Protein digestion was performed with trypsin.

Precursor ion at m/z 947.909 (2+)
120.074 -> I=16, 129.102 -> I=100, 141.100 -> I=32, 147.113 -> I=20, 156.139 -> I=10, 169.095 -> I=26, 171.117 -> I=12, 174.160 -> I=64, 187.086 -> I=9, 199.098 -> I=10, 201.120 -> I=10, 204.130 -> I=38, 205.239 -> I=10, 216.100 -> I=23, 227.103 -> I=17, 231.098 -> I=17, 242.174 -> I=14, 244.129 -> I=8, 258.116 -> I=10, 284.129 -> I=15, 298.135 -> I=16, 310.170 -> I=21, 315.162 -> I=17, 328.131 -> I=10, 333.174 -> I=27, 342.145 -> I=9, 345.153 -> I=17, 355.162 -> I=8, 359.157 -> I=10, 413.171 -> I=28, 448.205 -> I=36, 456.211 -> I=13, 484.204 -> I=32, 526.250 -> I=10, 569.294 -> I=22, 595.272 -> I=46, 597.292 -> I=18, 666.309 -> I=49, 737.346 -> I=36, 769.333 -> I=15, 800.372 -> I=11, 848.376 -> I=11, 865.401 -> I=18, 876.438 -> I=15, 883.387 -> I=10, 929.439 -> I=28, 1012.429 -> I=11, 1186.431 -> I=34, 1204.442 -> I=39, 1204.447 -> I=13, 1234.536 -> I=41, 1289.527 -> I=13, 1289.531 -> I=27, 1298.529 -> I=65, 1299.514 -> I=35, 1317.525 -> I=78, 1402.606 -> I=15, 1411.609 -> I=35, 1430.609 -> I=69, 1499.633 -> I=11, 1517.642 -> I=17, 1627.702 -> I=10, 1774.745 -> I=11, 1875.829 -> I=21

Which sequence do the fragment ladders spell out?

From precursor m/z 947.909 and charge 2+, the neutral mass comes to 1893.803 Da.

y ions: C-terminus first, starting mass water plus a proton (19.018):
y1 147.113: +128.095 = K
y ion 333.174: +186.061 = perhaps W, or A + D, or E + G (order unknown)
y ion 448.205: +115.031 = D
y ion 595.272: +147.067 = F
y ion 666.309: +71.037 = A
y ion 737.346: +71.037 = A
y ion 865.401: +128.055 = Q
y ion 1012.429: +147.028 = M(+15.99)
y ion 1298.529: +286.100 = a gap, not read here
y ion 1411.609: +113.080 = L/I
Mass difference, last y ion to MH+: 483.20 = a gap, not read here

b series, N-terminal end first, starting from the mass of a proton (1.007):
b2 169.095: +168.088 = perhaps A + P (order unknown)
b3 298.135: +129.040 = E
b4 355.162: +57.027 = G
b5 484.204: +129.042 = E
b6 597.292: +113.088 = L/I
b8 769.333: +172.041 = perhaps D + G (order unknown)
b9 883.387: +114.054 = N

Putting the steps together: {168.088}EGEL{172.041}NM(ox)QAAFD{186.061}K. This is not a full sequence. Mass does not tell L from I, so L stands for either.

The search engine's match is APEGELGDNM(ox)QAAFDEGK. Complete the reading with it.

168.088 Da is AP, whose residues add up to 168.090.
172.041 Da is GD, whose residues add up to 172.048.
186.061 Da is EG, whose residues add up to 186.064.
Total: 1893.805 Da calculated, 1893.803 Da from the precursor.

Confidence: 99%
Fragment matches:
* 129.102 = y1-18
* 141.100 = a2
* 147.113 = y1
* 169.095 = b2
* 298.135 = b3
* 315.162 = y3-18
* 333.174 = y3
* 355.162 = b4
* 448.205 = y4
* 456.211 = a5
* 484.204 = b5
* 526.250 = internal PEGEL
* 569.294 = a6
* 595.272 = y5
* 597.292 = b6
* 666.309 = y6
* 737.346 = y7
* 769.333 = b8
* 848.376 = y8-17
* 865.401 = y8
* 883.387 = b9
* 1012.429 = y9
* 1234.536 = y12-64
* 1298.529 = y12
* 1411.609 = y13
* 1430.609 = b14-17